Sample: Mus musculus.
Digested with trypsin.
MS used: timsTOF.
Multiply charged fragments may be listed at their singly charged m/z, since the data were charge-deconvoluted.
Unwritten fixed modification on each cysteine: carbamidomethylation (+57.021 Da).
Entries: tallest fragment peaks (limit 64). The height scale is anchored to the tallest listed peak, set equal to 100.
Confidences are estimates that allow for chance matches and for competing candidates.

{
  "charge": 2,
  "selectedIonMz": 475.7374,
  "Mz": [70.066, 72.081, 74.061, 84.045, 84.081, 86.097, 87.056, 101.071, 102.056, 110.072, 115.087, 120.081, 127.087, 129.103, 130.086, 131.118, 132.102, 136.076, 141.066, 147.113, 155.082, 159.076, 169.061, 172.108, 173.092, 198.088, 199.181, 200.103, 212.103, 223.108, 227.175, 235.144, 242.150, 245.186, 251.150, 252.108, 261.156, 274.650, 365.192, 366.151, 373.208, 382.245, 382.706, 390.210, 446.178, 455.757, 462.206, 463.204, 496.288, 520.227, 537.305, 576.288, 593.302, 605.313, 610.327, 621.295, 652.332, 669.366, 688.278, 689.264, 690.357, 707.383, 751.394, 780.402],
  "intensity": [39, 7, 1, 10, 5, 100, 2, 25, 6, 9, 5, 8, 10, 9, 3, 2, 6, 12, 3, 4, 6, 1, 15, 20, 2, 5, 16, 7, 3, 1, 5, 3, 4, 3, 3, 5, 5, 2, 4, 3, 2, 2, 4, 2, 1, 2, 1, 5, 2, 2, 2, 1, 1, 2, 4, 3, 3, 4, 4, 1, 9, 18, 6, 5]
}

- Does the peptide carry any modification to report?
  None to report.

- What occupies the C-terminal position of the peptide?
  Residue: leucine or isoleucine (L/I).

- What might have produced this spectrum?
  EGGPNNHLL
Conf.: confident

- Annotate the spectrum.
  70.07: Imm-P
84.05: Imm-E-H2O
86.10: Imm-L/I
87.06: Imm-N
102.06: a1
110.07: Imm-H
127.09: internal GP-CO
132.10: y1
155.08: internal GP
159.08: a2
169.06: b2-H2O
212.10: internal PN
227.18: y2-H2O
245.19: y2
251.15: internal HL
252.11: internal NH
365.19: internal NHL
366.15: internal NNH
382.25: y3
382.71: y7++
463.20: internal PNNH
496.29: y4
576.29: internal PNNHL
593.30: y5-NH3
610.33: y5
688.28: b7-H2O
689.26: b7-NH3
690.36: y6-NH3
707.38: y6

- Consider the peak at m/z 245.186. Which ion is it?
  The peak at m/z 245.186 is the ion y2, which here means the last 2 residues (LL), charge 1+.

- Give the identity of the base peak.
  The identity of the m/z 86.097 peak is Imm-L/I: the immonium ion of leucine or isoleucine.

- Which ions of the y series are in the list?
  y1, y2, y3, y4, y5, y6 and y7.

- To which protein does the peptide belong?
  Carboxypeptidase E (Cpe, Q00493), residues 204 to 212.